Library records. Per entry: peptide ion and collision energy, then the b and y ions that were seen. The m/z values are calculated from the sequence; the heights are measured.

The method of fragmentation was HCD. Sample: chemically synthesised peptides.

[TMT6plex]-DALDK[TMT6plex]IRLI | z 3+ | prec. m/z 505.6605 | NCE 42
132.102 7 y1
245.186 8 y2
345.197 36 b1
401.287 9 y3
416.234 43 b2
436.318 41 y5++
493.832 6 y6++
501.305 100 b5++
514.371 7 y4
529.318 23 b3
557.847 26 b6++
585.892 30 y8++
644.345 54 b4
986.656 1 y6

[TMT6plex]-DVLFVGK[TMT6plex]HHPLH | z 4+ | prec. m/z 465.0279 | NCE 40
156.077 100 y1
252.140 4 y4++
269.161 12 y2
320.669 1 y5++
345.197 56 b1
366.214 25 y3
444.266 64 b2
497.966 2 b9+++
503.272 2 y4
527.809 5 y7++
557.350 48 b3
577.343 4 y8++
609.387 19 b7++
650.877 2 y9++
677.916 11 b8++
704.418 15 b4
803.486 2 b5
860.508 1 b6

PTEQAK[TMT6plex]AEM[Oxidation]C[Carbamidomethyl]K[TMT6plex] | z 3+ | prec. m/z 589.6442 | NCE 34
199.108 49 b2
376.276 40 y1
442.756 61 b6++
456.209 25 b4
478.274 30 b7++
536.306 61 y2
542.795 41 b8++
620.843 55 y6++
656.362 58 y7++
683.342 51 y3
696.328 31 b10++
720.391 51 y8++
784.912 100 y9++
812.384 29 y4
835.436 88 y10++
883.422 28 y5

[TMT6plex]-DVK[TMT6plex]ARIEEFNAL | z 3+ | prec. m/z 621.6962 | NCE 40
132.102 63 y1
203.139 30 y2
345.197 46 b1
401.265 19 b3++
436.784 12 b4++
444.266 7 b2
514.834 14 b5++
635.898 31 b7++
700.419 73 b8++
759.946 53 y11++
773.953 32 b9++
830.975 100 b10++

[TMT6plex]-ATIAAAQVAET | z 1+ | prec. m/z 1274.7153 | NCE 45
301.207 70 b1
402.255 100 b2
515.339 46 b3
586.376 48 b4
657.413 19 b5
728.450 4 b6

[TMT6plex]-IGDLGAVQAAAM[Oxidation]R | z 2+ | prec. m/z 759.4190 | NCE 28
175.119 31 y1
343.254 38 b1
400.276 8 b2
515.303 100 b3
628.387 15 b4
685.408 15 b5
756.445 46 b6
855.514 31 b7
983.572 15 b8
1003.535 15 y10
1054.609 23 b9
1125.646 15 b10
1175.584 8 y12
1196.684 15 b11

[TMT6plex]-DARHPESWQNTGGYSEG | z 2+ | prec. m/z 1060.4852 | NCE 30
345.197 100 b1
572.335 38 b3
604.804 18 b8++
668.833 30 b9++
709.394 46 b4
725.855 44 b10++
776.379 36 b11++
804.889 37 b12++
833.400 84 b13++
888.390 13 y16++
914.932 65 b14++
935.490 22 b6
958.448 46 b15++
1022.969 94 b16++
1208.601 12 b8
1411.576 14 y13
1450.703 15 b10
1775.773 20 y16

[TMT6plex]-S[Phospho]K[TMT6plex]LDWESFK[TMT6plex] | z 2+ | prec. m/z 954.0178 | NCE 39
376.276 100 y1
397.169 3 b1
523.344 34 y2
610.376 71 y3
739.419 25 y4
755.937 10 y8++
925.498 96 y5
1040.525 19 y6
1153.609 10 y7

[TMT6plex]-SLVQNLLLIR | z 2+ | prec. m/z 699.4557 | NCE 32
175.119 100 y1
288.203 9 y2
317.202 49 b1
401.287 11 y3
430.286 45 b2
514.371 9 y4
529.355 44 b3
627.455 7 y5
657.413 28 b4
741.498 18 y6
771.456 58 b5
869.557 49 y7
884.540 60 b6
968.625 46 y8
997.624 68 b7
1081.709 45 y9
1110.708 65 b8
1223.792 34 b9